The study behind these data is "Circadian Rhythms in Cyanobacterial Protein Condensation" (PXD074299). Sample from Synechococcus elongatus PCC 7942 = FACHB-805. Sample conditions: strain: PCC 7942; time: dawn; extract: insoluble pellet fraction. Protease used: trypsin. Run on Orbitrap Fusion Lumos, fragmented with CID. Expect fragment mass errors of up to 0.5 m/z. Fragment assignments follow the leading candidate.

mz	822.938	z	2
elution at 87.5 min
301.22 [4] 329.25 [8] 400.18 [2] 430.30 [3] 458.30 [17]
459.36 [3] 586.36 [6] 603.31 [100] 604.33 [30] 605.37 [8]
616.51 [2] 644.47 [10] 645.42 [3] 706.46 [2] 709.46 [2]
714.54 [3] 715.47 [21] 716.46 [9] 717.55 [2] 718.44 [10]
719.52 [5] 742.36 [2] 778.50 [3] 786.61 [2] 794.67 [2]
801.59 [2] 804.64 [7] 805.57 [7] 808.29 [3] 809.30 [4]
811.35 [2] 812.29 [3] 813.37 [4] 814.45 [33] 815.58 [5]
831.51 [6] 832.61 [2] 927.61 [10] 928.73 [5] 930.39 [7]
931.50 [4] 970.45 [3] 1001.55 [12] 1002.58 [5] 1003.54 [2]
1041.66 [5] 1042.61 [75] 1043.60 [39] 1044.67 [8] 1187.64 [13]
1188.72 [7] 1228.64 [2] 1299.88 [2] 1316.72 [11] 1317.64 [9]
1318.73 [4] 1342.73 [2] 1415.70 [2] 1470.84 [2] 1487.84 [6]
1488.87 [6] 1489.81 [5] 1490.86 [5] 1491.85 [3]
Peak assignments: 603.31 (y(4)) | 718.44 (y(5) +D) | 831.51 (y(6) +L) | 1001.55 (y(8) +AV) | 1187.64 (y(9) +W) | 1316.72 (y(10) +E) | 329.25 (b(1) +(tmt)-V) | 458.30 (b(2) +E) | 644.47 (b(3) +W) | 715.47 (b(4) +A) | 927.61 (b(6) +VL) | 1042.61 (b(7) +D) | 1228.64 (b(8) +W) | 1342.73 (b(9) +N) | 1470.84 (b(10) +Q) | 400.18 (y(3)-NH3) | 586.36 (y(4)-NH3) | 813.37 (y(6)-H2O) | 301.22 (a(1)) | 430.30 (a(2)) | 616.51 (a(3)) | 786.61 (a(5)) | 459.36 (b(2) iso1) | 604.33 (y(4) iso1) | 645.42 (b(3) iso1) | 716.46 (b(4) iso1) | 719.52 (y(5) iso1) | 832.61 (y(6) iso1) | 928.73 (b(6) iso1) | 1002.58 (y(8) iso1) | 1043.60 (b(7) iso1) | 1188.72 (y(9) iso1) | 1317.64 (y(10) iso1)
First choice: (tmt)-VEWAVLDWNQR
How sure: confident
Elemental formula: C73[13C]4H114N19[15N]O20
Calculated mass: 1643.8623 Da
Backbone bonds with an ion: 10 of 10
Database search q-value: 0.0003
Taxon: Synechococcus elongatus
Neutral mass: 1643.861 Da
Order not shown by the fragments: none